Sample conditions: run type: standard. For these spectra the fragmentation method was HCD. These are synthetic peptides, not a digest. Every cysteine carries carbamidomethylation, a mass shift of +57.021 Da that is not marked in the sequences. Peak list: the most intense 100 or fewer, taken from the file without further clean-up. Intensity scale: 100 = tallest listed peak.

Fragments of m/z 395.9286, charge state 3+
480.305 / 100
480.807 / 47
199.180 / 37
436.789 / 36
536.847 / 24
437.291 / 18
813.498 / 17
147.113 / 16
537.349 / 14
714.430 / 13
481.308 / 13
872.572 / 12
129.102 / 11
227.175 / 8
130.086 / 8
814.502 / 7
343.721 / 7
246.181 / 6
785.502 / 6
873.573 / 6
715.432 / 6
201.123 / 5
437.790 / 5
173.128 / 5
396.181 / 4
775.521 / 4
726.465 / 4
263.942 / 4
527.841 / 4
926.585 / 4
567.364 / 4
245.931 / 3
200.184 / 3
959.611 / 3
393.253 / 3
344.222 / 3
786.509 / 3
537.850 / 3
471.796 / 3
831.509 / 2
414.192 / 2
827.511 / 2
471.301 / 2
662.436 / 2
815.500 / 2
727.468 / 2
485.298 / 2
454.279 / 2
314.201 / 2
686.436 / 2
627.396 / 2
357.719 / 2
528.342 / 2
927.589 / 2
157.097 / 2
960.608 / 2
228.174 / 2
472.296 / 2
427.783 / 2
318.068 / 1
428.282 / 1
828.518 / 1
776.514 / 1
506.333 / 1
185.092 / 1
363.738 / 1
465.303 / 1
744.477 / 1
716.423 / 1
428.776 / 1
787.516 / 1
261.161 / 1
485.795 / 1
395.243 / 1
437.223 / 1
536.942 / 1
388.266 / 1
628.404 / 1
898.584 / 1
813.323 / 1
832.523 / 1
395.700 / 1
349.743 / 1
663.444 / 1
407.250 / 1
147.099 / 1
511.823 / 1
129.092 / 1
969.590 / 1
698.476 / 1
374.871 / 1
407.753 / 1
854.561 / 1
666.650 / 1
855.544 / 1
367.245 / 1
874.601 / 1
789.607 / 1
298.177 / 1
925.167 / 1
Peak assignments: 147.113 y1 +K, 246.181 y2 +V, 393.253 y3 +F, 506.333 y4 +L, 662.436 y5 +R, 775.521 y6 +L, 388.266 y6++, 872.572 y7 +P, 436.789 y7++, 959.611 y8 +S, 480.305 y8++, 536.847 y9++ +I, 227.175 b2 +II, 129.102 y1-H2O, 130.086 y1-NH3, 855.544 y7-NH3, 471.301 y8-H2O++, 471.796 y8-NH3++, 527.841 y9-H2O++, 511.823 b9-NH3++, 199.180 a2, 157.097 SP-CO internal, 173.128 IS-CO internal, 185.092 SP internal, 201.123 IS internal, 261.161 LF internal, 298.177 ISP internal, 367.245 PLR internal, 454.279 SPLR internal, 627.396 PLRLF internal, 726.465 PLRLFV internal, 200.184 a2 13C, 437.291 y7++ 13C, 437.790 y7++ 13C2, 472.296 y8-NH3++ 13C, 480.807 y8++ 13C, 481.308 y8++ 13C2, 528.342 y9-H2O++ 13C, 537.349 y9++ 13C, 537.850 y9++ 13C2, 628.404 PLRLF internal 13C, 663.444 y5 13C, 727.468 PLRLFV internal 13C, 873.573 y7 13C, 960.608 y8 13C
ID: IISPLRLFVK, 99%
Chemical formula: C58H100N14O12
Monoisotopic mass: 1184.7645 Da
Precursor error: -0.5 ppm
Cleavages seen: 9 of 9